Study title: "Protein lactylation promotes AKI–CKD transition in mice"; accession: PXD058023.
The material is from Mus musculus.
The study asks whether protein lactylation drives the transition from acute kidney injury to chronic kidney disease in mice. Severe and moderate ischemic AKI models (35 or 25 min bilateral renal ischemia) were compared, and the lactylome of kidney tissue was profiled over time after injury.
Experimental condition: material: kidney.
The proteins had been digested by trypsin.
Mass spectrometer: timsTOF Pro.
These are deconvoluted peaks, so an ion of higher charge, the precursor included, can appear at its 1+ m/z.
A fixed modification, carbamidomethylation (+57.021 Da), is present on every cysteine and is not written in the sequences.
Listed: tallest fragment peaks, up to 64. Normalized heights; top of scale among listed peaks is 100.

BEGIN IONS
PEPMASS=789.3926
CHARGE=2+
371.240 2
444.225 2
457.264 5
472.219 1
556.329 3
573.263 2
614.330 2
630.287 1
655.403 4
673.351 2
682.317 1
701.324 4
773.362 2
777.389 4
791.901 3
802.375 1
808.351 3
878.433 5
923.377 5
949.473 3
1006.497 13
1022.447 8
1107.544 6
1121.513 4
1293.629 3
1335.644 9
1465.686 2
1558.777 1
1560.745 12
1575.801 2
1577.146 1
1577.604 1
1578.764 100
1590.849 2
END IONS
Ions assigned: y7+ at 808.351, y8+ at 923.377, y9+ at 1022.447, y10+ at 1121.513, y11+ at 1335.644, b3+ at 457.264, b4+ at 556.329, b5+ at 655.403
Sequence: LEK(hib)VVDSMDNVDK (prob. 0.40)